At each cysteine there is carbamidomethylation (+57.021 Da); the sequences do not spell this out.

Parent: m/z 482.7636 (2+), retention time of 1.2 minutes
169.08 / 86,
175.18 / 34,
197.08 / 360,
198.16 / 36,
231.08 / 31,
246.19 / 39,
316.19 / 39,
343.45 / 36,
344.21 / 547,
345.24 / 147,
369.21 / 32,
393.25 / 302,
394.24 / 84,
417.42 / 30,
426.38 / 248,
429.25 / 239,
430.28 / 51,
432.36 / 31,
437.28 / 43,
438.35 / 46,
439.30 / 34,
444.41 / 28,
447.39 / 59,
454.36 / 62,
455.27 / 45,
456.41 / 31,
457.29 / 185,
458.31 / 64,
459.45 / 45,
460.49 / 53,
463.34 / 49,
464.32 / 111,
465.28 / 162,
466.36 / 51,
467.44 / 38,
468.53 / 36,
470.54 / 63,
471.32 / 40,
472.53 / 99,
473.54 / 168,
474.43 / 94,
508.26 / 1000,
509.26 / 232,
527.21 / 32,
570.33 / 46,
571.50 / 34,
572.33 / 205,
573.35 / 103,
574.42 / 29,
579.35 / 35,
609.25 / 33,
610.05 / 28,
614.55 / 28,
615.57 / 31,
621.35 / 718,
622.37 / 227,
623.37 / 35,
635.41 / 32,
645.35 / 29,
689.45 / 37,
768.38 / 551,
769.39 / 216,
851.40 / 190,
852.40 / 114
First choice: unknown
Neutral mass: 963.513 Da

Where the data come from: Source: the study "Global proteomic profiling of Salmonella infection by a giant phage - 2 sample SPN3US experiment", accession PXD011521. Protein digestion was performed with trypsin. Measurements were performed with LTQ Orbitrap Velos as the instrument. Fragment tolerance: 0.5 m/z.